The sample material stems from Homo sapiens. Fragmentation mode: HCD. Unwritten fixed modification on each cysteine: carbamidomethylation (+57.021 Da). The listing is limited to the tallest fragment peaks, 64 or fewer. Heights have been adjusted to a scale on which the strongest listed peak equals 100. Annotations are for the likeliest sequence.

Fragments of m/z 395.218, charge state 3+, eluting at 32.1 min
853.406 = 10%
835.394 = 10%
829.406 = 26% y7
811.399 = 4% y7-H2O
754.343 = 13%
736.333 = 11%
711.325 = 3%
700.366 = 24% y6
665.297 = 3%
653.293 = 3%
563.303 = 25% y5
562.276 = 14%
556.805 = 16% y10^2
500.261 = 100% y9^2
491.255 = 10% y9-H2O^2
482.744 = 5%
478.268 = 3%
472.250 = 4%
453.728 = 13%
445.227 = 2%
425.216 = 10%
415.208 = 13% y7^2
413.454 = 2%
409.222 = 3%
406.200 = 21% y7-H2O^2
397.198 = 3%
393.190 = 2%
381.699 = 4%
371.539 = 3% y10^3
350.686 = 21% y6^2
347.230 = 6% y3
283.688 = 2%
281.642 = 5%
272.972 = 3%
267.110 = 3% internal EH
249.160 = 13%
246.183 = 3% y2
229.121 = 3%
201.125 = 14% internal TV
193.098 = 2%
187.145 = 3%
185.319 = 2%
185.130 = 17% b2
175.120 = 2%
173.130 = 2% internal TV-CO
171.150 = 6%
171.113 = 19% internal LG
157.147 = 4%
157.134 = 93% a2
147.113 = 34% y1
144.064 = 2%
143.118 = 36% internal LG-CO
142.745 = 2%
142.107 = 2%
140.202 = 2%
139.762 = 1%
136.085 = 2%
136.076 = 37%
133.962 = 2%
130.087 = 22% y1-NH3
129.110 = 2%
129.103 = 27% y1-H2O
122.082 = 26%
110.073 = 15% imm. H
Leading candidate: ALGLEHSETVK - 99%
Modified residues: none | Explained intensity: 70% | Bond coverage: 8 of 10 | Source protein: Thioredoxin domain-containing protein 5 (TXNDC5, Q8NBS9) | Residues whose order the peaks leave open: G3-L4, S7-E8